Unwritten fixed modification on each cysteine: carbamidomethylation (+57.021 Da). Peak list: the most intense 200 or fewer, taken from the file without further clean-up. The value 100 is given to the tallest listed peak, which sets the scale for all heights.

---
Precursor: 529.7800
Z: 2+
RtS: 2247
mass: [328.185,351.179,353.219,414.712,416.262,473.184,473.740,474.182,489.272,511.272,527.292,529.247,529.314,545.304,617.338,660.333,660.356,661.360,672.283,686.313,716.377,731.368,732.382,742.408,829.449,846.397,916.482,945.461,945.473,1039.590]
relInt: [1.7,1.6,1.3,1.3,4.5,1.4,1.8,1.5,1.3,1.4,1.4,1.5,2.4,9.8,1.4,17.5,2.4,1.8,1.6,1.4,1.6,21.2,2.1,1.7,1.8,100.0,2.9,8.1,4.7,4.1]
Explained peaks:
y4	416.262
y5	545.304
y6	660.333
y7	731.368
y8	846.397
y9	945.461
b3	328.185
y5-H2O	527.292
Call: LVDADEAAVR
Est. probability: 99%
Modifications: none
Molecular formula: C44H75N13O17
Monoisotopic mass: 1057.5404 Da
Precursor error: +4.8 ppm
Matched intensity: 79%
Bonds covered: 6 of 9
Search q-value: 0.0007

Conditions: Proteolytic enzyme: trypsin. The mass spectrometer was timsTOF HT.